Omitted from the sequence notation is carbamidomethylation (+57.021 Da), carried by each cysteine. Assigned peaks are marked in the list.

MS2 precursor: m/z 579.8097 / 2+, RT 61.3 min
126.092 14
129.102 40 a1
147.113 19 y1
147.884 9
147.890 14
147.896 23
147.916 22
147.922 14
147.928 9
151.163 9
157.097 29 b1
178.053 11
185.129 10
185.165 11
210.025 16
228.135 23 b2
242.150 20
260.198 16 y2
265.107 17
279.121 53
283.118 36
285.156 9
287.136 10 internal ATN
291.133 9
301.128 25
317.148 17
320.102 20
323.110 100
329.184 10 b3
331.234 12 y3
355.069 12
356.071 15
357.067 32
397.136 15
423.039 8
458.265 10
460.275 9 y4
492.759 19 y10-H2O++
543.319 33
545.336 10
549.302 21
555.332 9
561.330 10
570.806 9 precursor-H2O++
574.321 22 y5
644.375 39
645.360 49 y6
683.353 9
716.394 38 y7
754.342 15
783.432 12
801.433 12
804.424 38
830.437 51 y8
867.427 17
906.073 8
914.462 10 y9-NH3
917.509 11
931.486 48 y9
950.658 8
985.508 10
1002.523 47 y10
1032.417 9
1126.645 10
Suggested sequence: [Carbamyl]-LATNAANEALK
How sure: strong
Formula: C48H83N15O18 | Calculated mass: 1157.6041 Da | Backbone bonds with an ion: 10 of 10 | Protein match: Methyl-accepting transducer domain-containing protein (cbdbA727, A0A916NZ72) | Protein positions: 101-111 | Organism: Dehalococcoides mccartyi | Observed mass: 1157.605 Da

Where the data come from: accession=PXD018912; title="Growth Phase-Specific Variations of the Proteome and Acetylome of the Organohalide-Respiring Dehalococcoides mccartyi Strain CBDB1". Species: Dehalococcoides mccartyi CBDB1. Conditions of this sample: strain: CBDB1; material: cells; medium: carbonate-buffered synthetic medium with acetate, hydrogen and 1,2,3-trichlorobenzene. The digest was prepared with trypsin.